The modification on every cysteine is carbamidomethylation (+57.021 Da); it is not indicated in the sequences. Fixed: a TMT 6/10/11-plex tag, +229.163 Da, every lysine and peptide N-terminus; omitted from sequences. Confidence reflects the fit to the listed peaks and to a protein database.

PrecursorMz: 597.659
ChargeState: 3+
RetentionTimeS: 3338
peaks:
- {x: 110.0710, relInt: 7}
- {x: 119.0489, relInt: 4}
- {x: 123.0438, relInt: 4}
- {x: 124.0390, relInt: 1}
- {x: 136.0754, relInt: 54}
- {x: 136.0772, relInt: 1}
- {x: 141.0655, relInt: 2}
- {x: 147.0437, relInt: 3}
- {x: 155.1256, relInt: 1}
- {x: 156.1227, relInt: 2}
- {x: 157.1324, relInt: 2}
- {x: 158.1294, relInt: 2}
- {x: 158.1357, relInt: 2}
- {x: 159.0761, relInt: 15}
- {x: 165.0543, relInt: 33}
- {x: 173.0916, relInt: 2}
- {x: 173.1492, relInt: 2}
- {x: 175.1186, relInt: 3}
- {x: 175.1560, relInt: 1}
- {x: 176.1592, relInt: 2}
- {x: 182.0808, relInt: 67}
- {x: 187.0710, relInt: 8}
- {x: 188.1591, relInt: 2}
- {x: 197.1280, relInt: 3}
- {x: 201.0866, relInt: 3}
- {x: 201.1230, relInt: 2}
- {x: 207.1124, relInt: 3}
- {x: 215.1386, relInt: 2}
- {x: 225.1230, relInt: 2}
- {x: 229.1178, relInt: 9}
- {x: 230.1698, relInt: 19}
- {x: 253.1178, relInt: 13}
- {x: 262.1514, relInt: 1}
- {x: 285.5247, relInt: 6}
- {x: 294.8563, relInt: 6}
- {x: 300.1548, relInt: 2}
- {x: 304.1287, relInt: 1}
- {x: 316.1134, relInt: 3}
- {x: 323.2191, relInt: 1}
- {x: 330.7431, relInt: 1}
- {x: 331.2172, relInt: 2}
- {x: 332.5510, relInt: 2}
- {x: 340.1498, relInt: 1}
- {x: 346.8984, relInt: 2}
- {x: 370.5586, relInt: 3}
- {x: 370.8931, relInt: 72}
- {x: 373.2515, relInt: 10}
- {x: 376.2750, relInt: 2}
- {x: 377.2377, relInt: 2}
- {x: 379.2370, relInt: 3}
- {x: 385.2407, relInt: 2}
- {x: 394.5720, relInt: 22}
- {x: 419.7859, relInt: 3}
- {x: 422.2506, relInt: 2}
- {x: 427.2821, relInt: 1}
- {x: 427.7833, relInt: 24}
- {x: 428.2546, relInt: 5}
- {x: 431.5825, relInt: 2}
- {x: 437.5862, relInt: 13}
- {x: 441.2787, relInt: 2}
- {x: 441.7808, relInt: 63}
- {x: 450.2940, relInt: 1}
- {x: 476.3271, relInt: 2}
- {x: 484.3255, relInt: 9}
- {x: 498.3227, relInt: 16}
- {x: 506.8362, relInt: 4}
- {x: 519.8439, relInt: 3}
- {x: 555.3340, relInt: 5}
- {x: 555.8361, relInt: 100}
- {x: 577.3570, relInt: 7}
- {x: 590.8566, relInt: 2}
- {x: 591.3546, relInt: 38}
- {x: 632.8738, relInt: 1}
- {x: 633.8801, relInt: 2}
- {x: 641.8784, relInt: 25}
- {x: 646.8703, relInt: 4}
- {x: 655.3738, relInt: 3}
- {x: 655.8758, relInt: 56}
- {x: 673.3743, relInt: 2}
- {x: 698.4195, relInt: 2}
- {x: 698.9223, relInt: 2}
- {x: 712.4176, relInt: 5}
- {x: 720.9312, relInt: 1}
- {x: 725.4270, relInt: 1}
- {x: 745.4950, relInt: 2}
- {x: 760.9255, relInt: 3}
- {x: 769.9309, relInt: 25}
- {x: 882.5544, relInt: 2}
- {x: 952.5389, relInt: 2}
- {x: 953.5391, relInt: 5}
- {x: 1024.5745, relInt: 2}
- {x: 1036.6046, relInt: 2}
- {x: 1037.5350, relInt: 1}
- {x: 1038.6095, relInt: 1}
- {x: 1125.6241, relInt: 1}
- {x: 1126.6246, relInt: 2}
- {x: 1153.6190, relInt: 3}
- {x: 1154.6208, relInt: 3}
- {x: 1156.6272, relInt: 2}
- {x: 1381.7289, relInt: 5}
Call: TKGHLDAELDAY
Confidence in the match: 99%
Molecular formula: C74[13C]8H129N17[15N]2O25
Backbone bonds with an ion: 10 of 11
Protein: Chromatin target of PRMT1 protein (CHTOP, Q9Y3Y2)
Observed mass: 1789.955 Da
Annotated peaks: 182.0808 y1, 253.1178 y2, 331.2172 b1, 745.4950 b3, 373.2515 b3^2, 882.5544 b4, 441.7808 b4^2, 498.3227 b5^2, 555.8361 b6^2, 591.3546 b7^2, 655.8758 b8^2, 712.4176 b9^2, 769.9309 b10^2, 646.8703 b8-H2O^2, 760.9255 b10-H2O^2, 159.0761 int(DA-CO), 173.0916 int(AE-CO), 187.0710 int(DA), 201.0866 int(AE), 201.1230 int(LD-CO), 229.1178 int(LD), 300.1548 int(LDA), 316.1134 int(DAE), 110.0710 immonium H, 136.0754 immonium Y, 230.1698 intact tag

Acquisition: The sample material stems from Homo sapiens. Experimental condition: strain: SK-N-SH; material: cells; extract: streptavidin enrichment of probe-labelled proteins, tryptic peptides; fraction: fraction 3. enzyme=trypsin. These are HCD spectra acquired on Orbitrap Fusion.